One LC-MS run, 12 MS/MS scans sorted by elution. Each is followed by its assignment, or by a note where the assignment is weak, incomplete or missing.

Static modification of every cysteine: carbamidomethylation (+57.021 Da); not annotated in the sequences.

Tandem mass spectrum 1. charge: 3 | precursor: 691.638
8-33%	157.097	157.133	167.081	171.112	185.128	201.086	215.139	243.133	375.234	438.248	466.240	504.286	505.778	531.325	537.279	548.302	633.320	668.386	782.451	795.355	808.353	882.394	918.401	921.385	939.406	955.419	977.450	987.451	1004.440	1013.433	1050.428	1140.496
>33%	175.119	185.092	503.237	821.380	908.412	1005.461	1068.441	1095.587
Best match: no confident match
Precursor neutral mass: 2071.892 Da

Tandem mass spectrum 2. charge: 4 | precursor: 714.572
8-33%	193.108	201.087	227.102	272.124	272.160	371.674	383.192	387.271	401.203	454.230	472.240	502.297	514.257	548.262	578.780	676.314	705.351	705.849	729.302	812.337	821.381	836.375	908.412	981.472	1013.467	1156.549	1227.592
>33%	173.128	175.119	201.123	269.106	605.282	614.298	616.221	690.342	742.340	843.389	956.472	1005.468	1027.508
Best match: HMMTDLTPEKDGQINHNM(+15.99)EDDVIR
Match confidence: highly likely, 90%
Not ruled out: none
PTMs: oxidation on M18 | Molecular formula: C116H187N35O43S3 | Calculated monoisotopic mass: 2854.2684 Da | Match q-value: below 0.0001 | Precursor neutral mass: 2854.259 Da
Matched peaks:
m/z 175.119: y1
m/z 269.106: b2
m/z 616.221: b5
m/z 729.302: b6
m/z 1013.467: y17²⁺
m/z 387.271: y3
m/z 836.375: y14²⁺
m/z 981.472: y17-CH4SO²⁺
m/z 502.297: y4
m/z 812.337: b7-H2O

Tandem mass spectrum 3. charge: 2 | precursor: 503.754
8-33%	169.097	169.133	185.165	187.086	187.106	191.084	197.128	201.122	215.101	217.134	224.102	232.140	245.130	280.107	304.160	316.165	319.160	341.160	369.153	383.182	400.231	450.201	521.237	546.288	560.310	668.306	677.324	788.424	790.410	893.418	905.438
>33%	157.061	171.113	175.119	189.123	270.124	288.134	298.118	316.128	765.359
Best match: LGAPFAMGDK
Match confidence: almost certain, 99%
Not ruled out: none
PTMs: none | Molecular formula: C45H71N11O13S | Calculated monoisotopic mass: 1005.4954 Da | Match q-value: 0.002 | Precursor neutral mass: 1005.493 Da
Matched peaks:
m/z 171.113: b2
m/z 765.359: y7
m/z 383.182: y7²⁺
m/z 668.306: y6
m/z 521.237: y5
m/z 450.201: y4
m/z 893.418: y9
m/z 316.165: int(APF)
m/z 319.160: y3

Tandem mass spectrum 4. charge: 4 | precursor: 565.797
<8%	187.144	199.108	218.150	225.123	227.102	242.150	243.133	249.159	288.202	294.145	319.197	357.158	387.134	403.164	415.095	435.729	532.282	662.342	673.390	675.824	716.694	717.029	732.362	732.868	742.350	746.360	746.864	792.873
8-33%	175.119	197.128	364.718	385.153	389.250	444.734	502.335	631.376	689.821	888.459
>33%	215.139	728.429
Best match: no confident match
Precursor neutral mass: 2259.159 Da
Some peaks fit a peptide that may have been co-isolated: EICPEITLR [z=2] - y1 175.119, b2 243.133, y2 288.202, y3 389.250, b3 403.164, y4 502.335, y5 631.376, y6 728.429, y7 888.459

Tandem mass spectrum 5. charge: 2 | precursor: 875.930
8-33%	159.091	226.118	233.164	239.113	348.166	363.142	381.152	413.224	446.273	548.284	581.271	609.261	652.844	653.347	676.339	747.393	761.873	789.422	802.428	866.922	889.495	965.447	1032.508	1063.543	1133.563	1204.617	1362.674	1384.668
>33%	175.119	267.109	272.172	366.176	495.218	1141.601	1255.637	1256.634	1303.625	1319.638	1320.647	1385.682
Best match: DIHENPEILFETHR via the M+1 peak
Match confidence: highly likely, 85%
Not ruled out: another sequence or form - less likely, 15%
PTMs: none | Molecular formula: C77H116N22O25 | Calculated monoisotopic mass: 1748.8482 Da | Precursor neutral mass: 1749.845 Da (M+1 peak)
Matched peaks:
m/z 1141.601: y9
m/z 366.176: b3
m/z 1320.647: b11-H2O 13C
m/z 1319.638: b11-H2O
m/z 175.119: y1
m/z 1256.634: y10 13C
m/z 1255.637: y10
m/z 495.218: b4
m/z 267.109: int(HE)
m/z 1385.682: y11 13C
m/z 609.261: b5
m/z 1384.668: y11
m/z 381.152: int(HEN)
m/z 348.166: b3-H2O
m/z 866.922: parent-NH3²⁺
m/z 363.142: int(HEN-H2O)
m/z 802.428: y6
m/z 413.224: y3
m/z 239.113: int(TH)

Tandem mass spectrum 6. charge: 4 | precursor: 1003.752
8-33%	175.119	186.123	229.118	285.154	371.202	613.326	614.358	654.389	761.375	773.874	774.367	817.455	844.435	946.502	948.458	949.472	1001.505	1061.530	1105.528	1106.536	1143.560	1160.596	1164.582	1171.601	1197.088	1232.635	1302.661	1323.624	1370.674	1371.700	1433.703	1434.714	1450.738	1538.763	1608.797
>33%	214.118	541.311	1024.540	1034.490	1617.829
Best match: not identified
Precursor neutral mass: 4010.979 Da

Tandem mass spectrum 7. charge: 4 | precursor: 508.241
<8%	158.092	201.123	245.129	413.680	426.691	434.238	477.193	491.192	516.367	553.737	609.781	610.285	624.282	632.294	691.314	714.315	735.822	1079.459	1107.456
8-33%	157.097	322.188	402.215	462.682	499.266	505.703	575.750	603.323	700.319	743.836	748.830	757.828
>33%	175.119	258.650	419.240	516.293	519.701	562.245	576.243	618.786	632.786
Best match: not identified
Precursor neutral mass: 2028.935 Da

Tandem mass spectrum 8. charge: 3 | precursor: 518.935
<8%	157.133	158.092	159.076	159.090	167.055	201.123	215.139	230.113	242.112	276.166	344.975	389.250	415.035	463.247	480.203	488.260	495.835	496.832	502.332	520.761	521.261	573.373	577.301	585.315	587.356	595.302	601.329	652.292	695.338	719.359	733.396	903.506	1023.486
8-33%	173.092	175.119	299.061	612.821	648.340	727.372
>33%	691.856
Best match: none found
Precursor neutral mass: 1553.783 Da

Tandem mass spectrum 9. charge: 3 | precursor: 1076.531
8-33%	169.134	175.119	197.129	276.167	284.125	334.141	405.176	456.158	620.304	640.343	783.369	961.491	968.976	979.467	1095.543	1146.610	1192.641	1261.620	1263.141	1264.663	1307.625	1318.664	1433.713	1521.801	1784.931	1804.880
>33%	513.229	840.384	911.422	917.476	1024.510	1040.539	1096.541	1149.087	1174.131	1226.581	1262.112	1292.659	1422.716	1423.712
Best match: not identified
Precursor neutral mass: 3226.571 Da

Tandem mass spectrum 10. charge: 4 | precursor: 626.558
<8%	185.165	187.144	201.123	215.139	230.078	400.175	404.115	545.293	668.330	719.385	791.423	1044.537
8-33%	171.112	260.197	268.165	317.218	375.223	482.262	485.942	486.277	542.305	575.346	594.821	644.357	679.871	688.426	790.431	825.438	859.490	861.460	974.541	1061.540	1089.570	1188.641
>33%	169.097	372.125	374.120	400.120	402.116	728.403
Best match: unknown
Precursor neutral mass: 2502.203 Da

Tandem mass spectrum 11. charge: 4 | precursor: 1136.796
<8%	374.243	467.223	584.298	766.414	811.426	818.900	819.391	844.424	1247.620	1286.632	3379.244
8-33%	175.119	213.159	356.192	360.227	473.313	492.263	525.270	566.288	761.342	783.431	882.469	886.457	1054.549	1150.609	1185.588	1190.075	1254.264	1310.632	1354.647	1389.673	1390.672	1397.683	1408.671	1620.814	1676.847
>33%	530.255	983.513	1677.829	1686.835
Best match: unassigned
Precursor neutral mass: 4543.155 Da

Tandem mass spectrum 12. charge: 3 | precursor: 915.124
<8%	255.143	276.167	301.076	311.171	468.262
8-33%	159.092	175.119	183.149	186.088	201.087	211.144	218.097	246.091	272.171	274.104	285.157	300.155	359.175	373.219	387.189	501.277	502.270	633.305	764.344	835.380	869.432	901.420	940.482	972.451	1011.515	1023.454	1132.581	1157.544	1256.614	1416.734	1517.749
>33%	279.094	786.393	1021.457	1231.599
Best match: none found
Precursor neutral mass: 2742.350 Da
Some peaks fit a peptide that may have been co-isolated: VGGAADVDALAAITGDLPIWAMMETPR [z=3] - y1 175.119, y2 272.171, b4 285.157, y3 373.219, y5 633.305, y6 764.344, y7 835.380, b10 869.432, b12 1011.515, y8 1021.457, y10 1231.599

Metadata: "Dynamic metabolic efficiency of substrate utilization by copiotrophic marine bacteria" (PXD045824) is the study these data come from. Organisms in this study: Alteromonas macleodii and Ruegeria pomeroyi DSS-3. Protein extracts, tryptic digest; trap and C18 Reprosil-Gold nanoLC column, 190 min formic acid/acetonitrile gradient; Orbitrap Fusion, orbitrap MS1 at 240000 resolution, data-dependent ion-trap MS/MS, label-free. The sample: strain: DSS-3; material: cells; medium: acetate. The peptides come from proteins digested with trypsin. Acquisition instrument: Orbitrap Fusion.